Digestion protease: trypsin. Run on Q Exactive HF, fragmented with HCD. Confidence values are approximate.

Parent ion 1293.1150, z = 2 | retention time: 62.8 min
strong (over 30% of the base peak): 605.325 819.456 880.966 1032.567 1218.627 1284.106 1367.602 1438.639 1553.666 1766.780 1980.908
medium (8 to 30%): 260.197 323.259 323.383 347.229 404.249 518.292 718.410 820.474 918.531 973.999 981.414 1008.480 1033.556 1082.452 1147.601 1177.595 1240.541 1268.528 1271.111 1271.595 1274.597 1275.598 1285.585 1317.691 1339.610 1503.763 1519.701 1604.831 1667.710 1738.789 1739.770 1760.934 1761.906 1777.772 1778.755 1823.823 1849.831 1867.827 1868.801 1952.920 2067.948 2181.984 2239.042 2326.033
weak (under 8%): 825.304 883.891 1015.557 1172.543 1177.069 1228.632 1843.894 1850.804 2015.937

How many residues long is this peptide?
Residues: 23.

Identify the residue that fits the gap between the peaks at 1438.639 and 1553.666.
The gap amounts to 115.027; the matching residue is aspartate (D) at residue mass 115.027.

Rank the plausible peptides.
- MTYNEADRTWVADNVTLSNGSIK [confident, 99%]

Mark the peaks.
260.197 y2
347.229 y3
404.249 y4
518.292 y5
605.325 y6
718.410 y7
819.456 y8
825.304 b7
880.966 y16^2
883.891 b15^2
918.531 y9
973.999 y18^2
981.414 b8
1032.567 y10
1082.452 b9
1147.601 y11
1177.069 y21^2
1218.627 y12
1240.541 a10
1268.528 b10
1284.106 p-H2O^2
1317.691 y13
1339.610 a11
1367.602 b11
1438.639 b12
1503.763 y14
1553.666 b13
1604.831 y15
1667.710 b14
1738.789 a15
1760.934 y16
1766.780 b15
1849.831 b16-H2O
1850.804 b16-NH3
1867.827 b16
1952.920 a17
1980.908 b17
2067.948 b18
2181.984 b19
2326.033 b21

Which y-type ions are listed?
y2, y3, y4, y5, y6, y7, y8, y9, y10, y11, y12, y13, y14, y15, y16, y18 and y21.

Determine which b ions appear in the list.
b7, b8, b9, b10, b11, b12, b13, b14, b15, b16, b17, b18, b19 and b21.